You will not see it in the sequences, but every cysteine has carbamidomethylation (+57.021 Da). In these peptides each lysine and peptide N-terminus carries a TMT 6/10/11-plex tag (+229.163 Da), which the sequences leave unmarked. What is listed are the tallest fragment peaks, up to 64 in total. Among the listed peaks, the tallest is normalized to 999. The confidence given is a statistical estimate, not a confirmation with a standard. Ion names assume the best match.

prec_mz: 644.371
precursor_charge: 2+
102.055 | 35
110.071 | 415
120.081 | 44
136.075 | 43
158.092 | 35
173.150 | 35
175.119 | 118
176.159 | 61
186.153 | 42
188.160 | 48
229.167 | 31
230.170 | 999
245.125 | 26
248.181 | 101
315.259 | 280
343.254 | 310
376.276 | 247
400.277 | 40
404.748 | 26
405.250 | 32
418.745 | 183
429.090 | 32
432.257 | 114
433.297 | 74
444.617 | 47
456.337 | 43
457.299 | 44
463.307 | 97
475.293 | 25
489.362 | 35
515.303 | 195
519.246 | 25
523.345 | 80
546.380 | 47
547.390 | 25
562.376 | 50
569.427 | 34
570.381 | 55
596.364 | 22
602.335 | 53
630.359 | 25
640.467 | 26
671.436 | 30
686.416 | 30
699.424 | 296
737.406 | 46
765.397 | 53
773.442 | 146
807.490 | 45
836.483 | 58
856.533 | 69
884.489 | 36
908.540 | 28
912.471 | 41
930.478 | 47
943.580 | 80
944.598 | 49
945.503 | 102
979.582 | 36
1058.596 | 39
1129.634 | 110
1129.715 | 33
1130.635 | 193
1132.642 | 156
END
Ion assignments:
- 120.081: imm F
- 136.075: imm Y
- 230.170: intact tag
- 315.259: a1
- 343.254: b1
- 376.276: y1
- 400.277: b2
- 515.303: b3
- 523.345: y2
- 602.335: b4
- 686.416: y3
- 737.406: a5
- 765.397: b5
- 773.442: y4
- 912.471: b6
- 945.503: y6
Peptide call: IGN[+0.9840]SYFK
Match confidence: near certain
Alternatives: nothing close
Modifications: deamidation on N3
Molecular formula: C55[13C]8H96N10[15N]2O16
Bonds covered: 6 of 6
Protein's organism: Rattus norvegicus
Residues the ladder does not order: none

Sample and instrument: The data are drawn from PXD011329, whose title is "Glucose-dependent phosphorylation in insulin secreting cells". Species sampled: Rattus norvegicus. The sample: strain: INS-1E; material: cell lysate; medium: Krebs-Ringer bicarbonate HEPES buffer; multiplexed conditions: high glucose 16.7 mM and low glucose 2.5 mM at 5, 30 and 60 min. Digestion: trypsin. These spectra were measured on LTQ Orbitrap Elite.